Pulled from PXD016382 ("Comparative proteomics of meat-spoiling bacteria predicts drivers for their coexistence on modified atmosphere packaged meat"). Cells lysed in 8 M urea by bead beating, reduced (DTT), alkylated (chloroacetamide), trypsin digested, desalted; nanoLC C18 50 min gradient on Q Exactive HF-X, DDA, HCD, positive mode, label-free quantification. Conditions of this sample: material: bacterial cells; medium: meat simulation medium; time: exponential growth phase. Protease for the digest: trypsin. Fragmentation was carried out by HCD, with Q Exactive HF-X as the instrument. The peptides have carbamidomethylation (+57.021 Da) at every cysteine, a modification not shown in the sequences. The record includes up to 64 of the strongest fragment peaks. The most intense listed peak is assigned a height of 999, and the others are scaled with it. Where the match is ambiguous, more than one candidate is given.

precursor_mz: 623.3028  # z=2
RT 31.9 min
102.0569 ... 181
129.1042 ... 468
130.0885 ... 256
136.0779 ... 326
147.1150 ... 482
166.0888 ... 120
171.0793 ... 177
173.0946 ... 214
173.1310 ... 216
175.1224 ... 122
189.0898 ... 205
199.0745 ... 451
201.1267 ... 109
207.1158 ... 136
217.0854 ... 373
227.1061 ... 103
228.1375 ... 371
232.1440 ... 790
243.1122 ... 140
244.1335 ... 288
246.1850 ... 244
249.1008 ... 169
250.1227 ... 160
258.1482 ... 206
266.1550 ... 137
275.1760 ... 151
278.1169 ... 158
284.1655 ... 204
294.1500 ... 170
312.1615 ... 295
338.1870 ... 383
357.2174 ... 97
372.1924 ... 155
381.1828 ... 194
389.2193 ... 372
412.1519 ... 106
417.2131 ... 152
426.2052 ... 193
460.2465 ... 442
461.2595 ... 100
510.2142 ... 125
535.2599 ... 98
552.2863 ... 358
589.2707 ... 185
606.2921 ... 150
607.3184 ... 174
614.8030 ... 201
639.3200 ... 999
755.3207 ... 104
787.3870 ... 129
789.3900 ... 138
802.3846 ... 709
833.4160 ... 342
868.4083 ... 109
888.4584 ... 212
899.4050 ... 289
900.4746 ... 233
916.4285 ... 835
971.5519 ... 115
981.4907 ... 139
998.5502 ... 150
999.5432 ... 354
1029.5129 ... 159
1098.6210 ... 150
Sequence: ESINYSYNQK
Confidence in the match: 99%
Elemental formula: C54H80N14O20
Theoretical neutral mass: 1244.5673 Da
Matched intensity: 55%
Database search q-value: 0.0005
Identified fragments: 639.3200 -> y5; 916.4285 -> y7; 802.3846 -> y6; 147.1150 -> y1; 129.1042 -> y1-18; 199.0745 -> b2-18; 217.0854 -> b2; 389.2193 -> y3; 228.1375 -> IN internal; 552.2863 -> y4; 136.0779 -> imm. Y; 312.1615 -> b3-18; 899.4050 -> y7-17; 130.0885 -> y1-17; 173.1310 -> SI-28 internal; 258.1482 -> y2-17; 189.0898 -> a2; 426.2052 -> b4-18; 589.2707 -> b5-18; 102.0569 -> a1; 250.1227 -> NY-28 internal; 1029.5129 -> y8; 278.1169 -> NY internal; 372.1924 -> y3-17; 275.1760 -> y2; 243.1122 -> NQ internal; 201.1267 -> SI internal; 535.2599 -> y4-17